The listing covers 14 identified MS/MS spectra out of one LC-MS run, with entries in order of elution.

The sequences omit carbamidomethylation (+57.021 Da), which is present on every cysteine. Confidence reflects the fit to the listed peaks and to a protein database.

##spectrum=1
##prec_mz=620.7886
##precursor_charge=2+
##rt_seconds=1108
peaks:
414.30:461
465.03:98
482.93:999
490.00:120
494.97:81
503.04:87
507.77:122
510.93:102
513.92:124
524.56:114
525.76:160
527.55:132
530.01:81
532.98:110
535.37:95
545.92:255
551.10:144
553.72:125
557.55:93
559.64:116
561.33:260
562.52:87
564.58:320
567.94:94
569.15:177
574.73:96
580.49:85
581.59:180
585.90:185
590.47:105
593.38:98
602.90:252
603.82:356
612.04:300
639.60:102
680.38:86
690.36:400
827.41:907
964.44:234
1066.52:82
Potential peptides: {"LYHHEAEGER": 0.99}
Modified residues: none
Theoretical neutral mass: 1239.5632 Da
Precursor error: -0.5 ppm
Assignments:
414.30 → b3 or y7^2+
482.93 → y8^2+
561.33 → y5
562.52 → y5 M+1
564.58 → y9^2+
612.04 → precursor-H2O^2+
680.38 → b5
690.36 → y6
827.41 → y7
964.44 → y8
1066.52 → b9

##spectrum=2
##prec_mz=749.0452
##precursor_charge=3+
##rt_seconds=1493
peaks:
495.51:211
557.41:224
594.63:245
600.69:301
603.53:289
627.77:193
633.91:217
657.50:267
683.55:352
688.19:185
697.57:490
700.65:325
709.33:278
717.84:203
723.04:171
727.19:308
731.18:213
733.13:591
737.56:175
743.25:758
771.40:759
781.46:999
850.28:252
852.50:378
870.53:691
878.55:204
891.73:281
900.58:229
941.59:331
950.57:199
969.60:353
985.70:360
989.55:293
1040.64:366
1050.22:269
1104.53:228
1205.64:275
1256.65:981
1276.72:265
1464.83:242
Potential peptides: {"LRDGDVDVVATDHAPHTVAEK": 0.99}
Modified residues: none
Theoretical neutral mass: 2244.1135 Da
Precursor error: +0.1 ppm
Assignments:
495.51 → y9^2+
557.41 → b5
600.69 → b17^3+
603.53 → y11^2+
633.91 → b18^3+
657.50 → b19^3+
697.57 → b13^2+
700.65 → b20^3+
733.13 → b14^2+
743.25 → precursor-H2O^3+
771.40 → b7
781.46 → y7
850.28 → b16^2+
852.50 → y8
870.53 → b8
891.73 → b17-H2O^2+
900.58 → b17^2+
969.60 → b9
985.70 → b19^2+
989.55 → y9
1040.64 → b10
1050.22 → b20^2+
1104.53 → y10
1205.64 → y11
1256.65 → b12
1276.72 → y12
1464.83 → b14

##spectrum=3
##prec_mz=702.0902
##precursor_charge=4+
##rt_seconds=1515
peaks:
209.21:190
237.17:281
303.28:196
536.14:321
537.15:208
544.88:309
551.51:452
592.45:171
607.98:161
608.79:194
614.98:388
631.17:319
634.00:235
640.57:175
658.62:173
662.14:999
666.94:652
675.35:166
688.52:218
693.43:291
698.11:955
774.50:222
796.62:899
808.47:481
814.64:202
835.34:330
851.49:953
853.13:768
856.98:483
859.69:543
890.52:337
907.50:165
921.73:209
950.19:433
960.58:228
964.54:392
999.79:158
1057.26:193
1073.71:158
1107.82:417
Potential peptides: {"HVQNITDVGHLTDDGDQGEDKVEKR": 0.99}
Modified residues: none
Theoretical neutral mass: 2804.3325 Da
Precursor error: -0.3 ppm
Assignments:
209.21 → a2
237.17 → b2
303.28 → y2
544.88 → y9^2+
551.51 → b10^2+
592.45 → b5
607.98 → b11^2+
614.98 → y16^3+
634.00 → y17^3+
658.62 → b12^2+
666.94 → y18^3+
675.35 → b6-H2O
688.52 → y12^2+
693.43 → b6
774.50 → y6
796.62 → y14^2+
808.47 → b7
814.64 → y22^3+
835.34 → b23^3+
853.13 → y15^2+
859.69 → b16^2+
890.52 → b8-NH3 or y24^3+
907.50 → b8
921.73 → y16^2+
950.19 → y17^2+
960.58 → y8
964.54 → b9
999.79 → y18^2+
1057.26 → y19^2+
1107.82 → y20^2+

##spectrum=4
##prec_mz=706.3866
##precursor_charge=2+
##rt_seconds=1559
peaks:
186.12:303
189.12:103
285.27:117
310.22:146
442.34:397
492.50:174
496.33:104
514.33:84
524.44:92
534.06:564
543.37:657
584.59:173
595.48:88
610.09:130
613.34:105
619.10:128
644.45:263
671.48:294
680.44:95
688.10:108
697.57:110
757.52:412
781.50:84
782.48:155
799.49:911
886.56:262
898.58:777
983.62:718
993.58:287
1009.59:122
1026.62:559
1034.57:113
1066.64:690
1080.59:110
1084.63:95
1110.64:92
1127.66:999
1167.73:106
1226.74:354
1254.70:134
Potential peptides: {"GQVTQVQQTPLGR": 0.99}
Modified residues: none
Theoretical neutral mass: 1410.7579 Da
Precursor error: +0.5 ppm
Assignments:
186.12 → b2
285.27 → b3
442.34 → y4
496.33 → b5-H2O
514.33 → b5
543.37 → y5
613.34 → b6
671.48 → y6
697.57 → precursor-H2O^2+
781.50 → y7-H2O
782.48 → y7-NH3
799.49 → y7
898.58 → y8
1009.59 → y9-NH3
1026.62 → y9
1110.64 → y10-NH3
1127.66 → y10
1226.74 → y11

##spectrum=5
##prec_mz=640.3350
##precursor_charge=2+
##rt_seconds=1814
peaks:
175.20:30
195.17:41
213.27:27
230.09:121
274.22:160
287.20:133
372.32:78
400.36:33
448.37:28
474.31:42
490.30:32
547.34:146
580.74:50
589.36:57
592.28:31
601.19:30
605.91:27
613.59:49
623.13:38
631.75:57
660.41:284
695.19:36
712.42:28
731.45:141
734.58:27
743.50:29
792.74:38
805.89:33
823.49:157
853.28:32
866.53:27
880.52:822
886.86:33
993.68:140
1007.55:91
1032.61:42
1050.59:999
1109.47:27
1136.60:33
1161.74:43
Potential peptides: {"TQGIGYLGTDVR": 0.99}
Modified residues: none
Theoretical neutral mass: 1278.6568 Da
Precursor error: -1.1 ppm
Assignments:
175.20 → y1
213.27 → b2-NH3
230.09 → b2
274.22 → y2
287.20 → b3
400.36 → b4
490.30 → y4
547.34 → y5
592.28 → a6
660.41 → y6
823.49 → y7
880.52 → y8
993.68 → y9
1032.61 → y10-H2O
1050.59 → y10
1161.74 → y11-NH3

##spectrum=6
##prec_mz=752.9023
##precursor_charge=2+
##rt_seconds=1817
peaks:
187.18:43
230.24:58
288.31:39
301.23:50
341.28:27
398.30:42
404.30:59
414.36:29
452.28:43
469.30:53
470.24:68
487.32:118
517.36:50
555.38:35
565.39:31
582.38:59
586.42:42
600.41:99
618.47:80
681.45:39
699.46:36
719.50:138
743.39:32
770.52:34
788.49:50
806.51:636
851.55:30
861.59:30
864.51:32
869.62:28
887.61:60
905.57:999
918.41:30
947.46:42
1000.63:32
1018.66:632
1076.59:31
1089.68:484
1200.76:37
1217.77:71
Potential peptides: {"GETQAIVSTTLGTAR": 0.99}
Modified residues: none
Theoretical neutral mass: 1503.7893 Da
Precursor error: +0.5 ppm
Assignments:
187.18 → b2
288.31 → b3
398.30 → b4-H2O
404.30 → y4
469.30 → b5-H2O
470.24 → b5-NH3
487.32 → b5
517.36 → y5
582.38 → b6-H2O
600.41 → b6
618.47 → y6
681.45 → b7-H2O
699.46 → b7
719.50 → y7
788.49 → y8-H2O
806.51 → y8
869.62 → b9-H2O
905.57 → y9
1000.63 → y10-H2O
1018.66 → y10
1089.68 → y11
1200.76 → y12-NH3
1217.77 → y12

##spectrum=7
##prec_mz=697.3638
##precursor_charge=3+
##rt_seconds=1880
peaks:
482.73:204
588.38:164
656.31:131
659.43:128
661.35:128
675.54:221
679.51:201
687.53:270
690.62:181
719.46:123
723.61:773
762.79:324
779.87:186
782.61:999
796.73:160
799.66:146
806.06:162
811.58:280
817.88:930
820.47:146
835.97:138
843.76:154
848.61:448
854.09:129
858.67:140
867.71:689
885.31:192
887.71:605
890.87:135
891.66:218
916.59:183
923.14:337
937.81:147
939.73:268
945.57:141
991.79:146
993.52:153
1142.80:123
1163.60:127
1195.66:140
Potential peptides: {"GAEVVAPSALSYKDEDLAVR": 0.90}
Modified residues: none
Theoretical neutral mass: 2089.0691 Da
Precursor error: +0.2 ppm
Assignments:
482.73 → b11-H2O^2+
690.62 → y12^2+
782.61 → y14^2+
817.88 → y15^2+
867.71 → y16^2+
945.57 → y8
1195.66 → y10

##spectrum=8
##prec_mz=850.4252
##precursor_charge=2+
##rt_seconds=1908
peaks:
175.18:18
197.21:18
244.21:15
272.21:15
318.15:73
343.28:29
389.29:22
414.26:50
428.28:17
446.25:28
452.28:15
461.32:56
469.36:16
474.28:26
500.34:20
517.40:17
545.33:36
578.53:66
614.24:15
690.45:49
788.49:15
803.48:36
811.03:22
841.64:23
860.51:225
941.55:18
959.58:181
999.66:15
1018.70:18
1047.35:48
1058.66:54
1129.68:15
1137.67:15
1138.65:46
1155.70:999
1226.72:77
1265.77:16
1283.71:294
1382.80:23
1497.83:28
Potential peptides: {"AMDVGAPVVGLNDSAGAR": 0.99}
Modified residues: none
Theoretical neutral mass: 1698.8359 Da
Precursor error: -0.0 ppm
Assignments:
318.15 → b3
389.29 → a4
446.25 → a5
461.32 → y5
474.28 → b5
545.33 → b6
578.53 → y12^2+
690.45 → y7
803.48 → y8
841.64 → precursor-H2O^2+
860.51 → y9
941.55 → y10-H2O
959.58 → y10
1058.66 → y11
1137.67 → y12-H2O
1138.65 → y12-NH3
1155.70 → y12
1226.72 → y13
1265.77 → y14-H2O
1283.71 → y14
1382.80 → y15

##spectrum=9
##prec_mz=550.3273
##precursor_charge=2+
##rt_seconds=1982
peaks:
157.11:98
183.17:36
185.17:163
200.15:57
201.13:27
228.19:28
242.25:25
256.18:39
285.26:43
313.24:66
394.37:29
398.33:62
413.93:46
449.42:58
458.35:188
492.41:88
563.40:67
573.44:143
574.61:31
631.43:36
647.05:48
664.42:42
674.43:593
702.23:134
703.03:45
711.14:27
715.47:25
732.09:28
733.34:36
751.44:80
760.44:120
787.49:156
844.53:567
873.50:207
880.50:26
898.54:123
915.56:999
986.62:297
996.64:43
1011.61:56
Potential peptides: {"LAAGLTDGLIR": 0.99}
Modified residues: none
Theoretical neutral mass: 1098.6397 Da
Precursor error: +0.3 ppm
Assignments:
157.11 → y1-H2O or a2
185.17 → b2
228.19 → a3
256.18 → b3
285.26 → a4
313.24 → b4
394.37 → y7^2+
398.33 → a5
458.35 → y4
573.44 → y5
574.61 → y5 M+1
674.43 → y6
787.49 → y7
844.53 → y8
898.54 → y9-NH3
915.56 → y9
986.62 → y10

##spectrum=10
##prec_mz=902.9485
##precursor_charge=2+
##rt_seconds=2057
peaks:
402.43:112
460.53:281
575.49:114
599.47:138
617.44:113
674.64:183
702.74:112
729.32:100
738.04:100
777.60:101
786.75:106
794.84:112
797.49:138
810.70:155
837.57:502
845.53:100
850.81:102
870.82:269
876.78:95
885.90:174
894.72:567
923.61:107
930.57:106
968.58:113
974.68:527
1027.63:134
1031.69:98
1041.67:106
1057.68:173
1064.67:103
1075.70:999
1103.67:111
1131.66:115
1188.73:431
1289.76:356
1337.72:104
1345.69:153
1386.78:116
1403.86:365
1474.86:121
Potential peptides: {"DTNANTITHYVDATLR": 0.99}
Modified residues: none
Theoretical neutral mass: 1803.8751 Da
Precursor error: +4.0 ppm
Assignments:
402.43 → b4
460.53 → y4
575.49 → y5
599.47 → b6-H2O
617.44 → b6
674.64 → y6
702.74 → y12^2+
738.04 → y13^2+
837.57 → y7
845.53 → y15^2+
968.58 → b9
974.68 → y8
1057.68 → y9-H2O
1075.70 → y9
1103.67 → a10
1131.66 → b10
1188.73 → y10
1289.76 → y11
1345.69 → b12
1386.78 → y12-NH3
1403.86 → y12
1474.86 → y13

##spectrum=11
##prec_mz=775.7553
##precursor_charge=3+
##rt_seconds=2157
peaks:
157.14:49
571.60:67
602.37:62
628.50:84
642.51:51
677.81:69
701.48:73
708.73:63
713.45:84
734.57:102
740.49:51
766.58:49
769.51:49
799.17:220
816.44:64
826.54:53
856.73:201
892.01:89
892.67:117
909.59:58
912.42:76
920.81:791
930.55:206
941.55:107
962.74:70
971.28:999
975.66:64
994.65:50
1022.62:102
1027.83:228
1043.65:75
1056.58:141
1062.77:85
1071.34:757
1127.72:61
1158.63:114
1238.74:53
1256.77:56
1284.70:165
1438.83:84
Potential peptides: {"ALSLTGADELVLGGGVAQNDRLR": 0.99}
Modified residues: none
Theoretical neutral mass: 2324.2448 Da
Precursor error: -0.3 ppm
Assignments:
628.50 → y12^2+
701.48 → a8
734.57 → y14^2+
799.17 → y15^2+
856.73 → y16^2+
892.01 → y17^2+
920.81 → y18^2+
941.55 → b20^2+
1027.83 → y20^2+
1071.34 → y21^2+
1127.72 → y22^2+
1238.74 → y12-NH3

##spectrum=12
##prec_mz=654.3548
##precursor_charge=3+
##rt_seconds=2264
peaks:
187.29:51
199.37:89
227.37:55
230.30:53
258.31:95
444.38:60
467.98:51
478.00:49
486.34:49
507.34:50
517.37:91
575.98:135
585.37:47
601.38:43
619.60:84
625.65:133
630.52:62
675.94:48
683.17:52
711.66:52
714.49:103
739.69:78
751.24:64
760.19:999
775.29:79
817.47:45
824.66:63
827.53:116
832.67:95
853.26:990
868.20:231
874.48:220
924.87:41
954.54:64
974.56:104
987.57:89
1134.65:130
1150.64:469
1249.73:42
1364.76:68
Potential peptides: {"LLADALDVPVHEVWIDR": 0.99}
Modified residues: none
Theoretical neutral mass: 1960.0418 Da
Precursor error: +0.4 ppm
Assignments:
199.37 → a2
227.37 → b2
478.00 → y7^2+
517.37 → y13^3+
575.98 → y9^2+
625.65 → y10^2+
683.17 → y11^2+
739.69 → y12^2+
775.29 → y13^2+
817.47 → y6
827.53 → b15-H2O^2+
832.67 → y14^2+
868.20 → y15^2+
924.87 → y16^2+
954.54 → y7
1150.64 → y9
1249.73 → y10
1364.76 → y11

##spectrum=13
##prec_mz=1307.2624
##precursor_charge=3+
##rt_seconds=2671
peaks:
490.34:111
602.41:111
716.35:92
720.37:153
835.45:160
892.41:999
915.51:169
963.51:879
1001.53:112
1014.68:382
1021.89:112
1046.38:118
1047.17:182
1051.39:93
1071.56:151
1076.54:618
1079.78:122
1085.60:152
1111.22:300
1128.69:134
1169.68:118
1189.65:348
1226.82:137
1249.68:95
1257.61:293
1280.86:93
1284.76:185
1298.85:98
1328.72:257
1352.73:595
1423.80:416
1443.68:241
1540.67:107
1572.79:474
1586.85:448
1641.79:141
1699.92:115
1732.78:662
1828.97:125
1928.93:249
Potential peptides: {"DTAAEQRELGGEADECPVYELYAYLLAGDDDELTK": 0.99}
Modified residues: only the fixed ones
Theoretical neutral mass: 3918.7629 Da
Precursor error: +0.6 ppm
Assignments:
490.34 → y4
720.37 → y6
835.45 → y7
892.41 → y8
915.51 → b17^2+
963.51 → y9
1014.68 → b9
1046.38 → y18^2+ or b19^2+
1071.56 → b10
1076.54 → y10
1085.60 → y19-H2O^2+
1111.22 → b20^2+
1128.69 → b11
1189.65 → y11
1257.61 → b12
1284.76 → b23^2+
1328.72 → b13
1352.73 → y12
1423.80 → y13
1443.68 → b14
1572.79 → b15
1586.85 → y14
1699.92 → y15
1732.78 → b16
1828.97 → y16
1928.93 → b18

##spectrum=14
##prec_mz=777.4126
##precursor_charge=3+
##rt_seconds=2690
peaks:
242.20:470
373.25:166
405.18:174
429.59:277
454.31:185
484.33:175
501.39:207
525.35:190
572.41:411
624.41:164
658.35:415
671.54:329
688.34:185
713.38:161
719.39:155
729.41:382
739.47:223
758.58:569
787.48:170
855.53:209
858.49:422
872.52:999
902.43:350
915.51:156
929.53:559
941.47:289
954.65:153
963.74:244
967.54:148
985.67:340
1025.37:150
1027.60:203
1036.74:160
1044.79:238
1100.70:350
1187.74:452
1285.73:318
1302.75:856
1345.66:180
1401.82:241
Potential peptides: {"IQYPGVAEAVDSDLNSVAQLLK": 0.99}
Modified residues: none
Theoretical neutral mass: 2329.2165 Da
Precursor error: -0.2 ppm
Assignments:
242.20 → b2
373.25 → y3
405.18 → b3
484.33 → b4-H2O or y4-NH3
501.39 → y4
572.41 → y5
658.35 → b6
671.54 → y6
729.41 → b7
758.58 → y7
855.53 → y8-NH3
858.49 → b8
872.52 → y8
929.53 → b9
954.65 → y19-H2O^2+
963.74 → y19^2+
985.67 → y9
1100.70 → y10
1187.74 → y11
1302.75 → y12
1345.66 → b13
1401.82 → y13

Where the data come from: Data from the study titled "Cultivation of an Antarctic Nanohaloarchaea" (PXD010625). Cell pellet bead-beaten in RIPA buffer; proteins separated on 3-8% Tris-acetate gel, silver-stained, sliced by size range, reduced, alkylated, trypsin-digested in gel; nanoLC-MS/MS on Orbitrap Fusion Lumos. Sample details: run type: fraction series; organism: Candidatus Nanohaloarchaeum antarcticus with Halorubrum lacusprofundi (enrichment co-culture); material: cells (whole cell protein extract); extract: SDS-PAGE gel slice, in-gel trypsin digest; fraction: gel slice 52-95 kDa. Proteins were subjected to digestion with trypsin. For these measurements the instrument was Orbitrap Fusion Lumos. Fragment m/z values are accurate only to about 0.5.